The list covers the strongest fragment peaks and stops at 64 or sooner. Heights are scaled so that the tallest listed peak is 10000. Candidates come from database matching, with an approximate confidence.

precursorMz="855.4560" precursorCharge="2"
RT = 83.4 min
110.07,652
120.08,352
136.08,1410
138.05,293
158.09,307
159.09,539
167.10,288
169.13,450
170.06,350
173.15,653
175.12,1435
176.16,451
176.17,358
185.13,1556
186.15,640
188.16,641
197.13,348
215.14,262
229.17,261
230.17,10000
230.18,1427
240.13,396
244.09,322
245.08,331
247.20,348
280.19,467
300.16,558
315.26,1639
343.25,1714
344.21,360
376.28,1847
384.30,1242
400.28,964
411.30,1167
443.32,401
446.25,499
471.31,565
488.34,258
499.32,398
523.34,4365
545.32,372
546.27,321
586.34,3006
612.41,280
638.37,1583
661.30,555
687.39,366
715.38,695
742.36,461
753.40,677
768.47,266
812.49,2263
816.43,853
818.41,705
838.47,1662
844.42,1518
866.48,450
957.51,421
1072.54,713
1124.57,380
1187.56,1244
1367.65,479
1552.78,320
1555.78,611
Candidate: [TMT6plex]-IGADEEIDDFK[TMT6plex] - 99%
Mods: a TMT 6/10/11-plex tag on the N-terminus and a TMT 6/10/11-plex tag on K11 | Chemical formula: C70[13C]8H122N14[15N]2O26 | Calculated monoisotopic mass: 1708.8925 Da | Mass error: +2.9 ppm | Explained intensity: 57% | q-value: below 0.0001 | Protein: Peptidyl-prolyl cis-trans isomerase-like 4 (PPIL4, Q8WUA2) | Location: 191-201 | Residues the ladder does not order: none
What each peak is:
  376.28 y1
  523.34 y2
  638.37 y3
  753.40 y4
  866.48 y5
  1124.57 y7
  1367.65 y10
  343.25 b1
  400.28 b2
  471.31 b3
  586.34 b4
  715.38 b5
  844.42 b6
  957.51 b7
  1072.54 b8
  1187.56 b9
  315.26 a1
  443.32 a3
  687.39 a5
  816.43 a6
  244.09 internal GAD
  120.08 F immonium
  230.17 tag ion

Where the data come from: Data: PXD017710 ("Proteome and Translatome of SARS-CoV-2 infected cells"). In terms of species, the sample is from Homo sapiens. Sample conditions: run type: fraction series; material: cells; fraction: 2. Digested with trypsin. Run on Q Exactive HF, fragmented with HCD.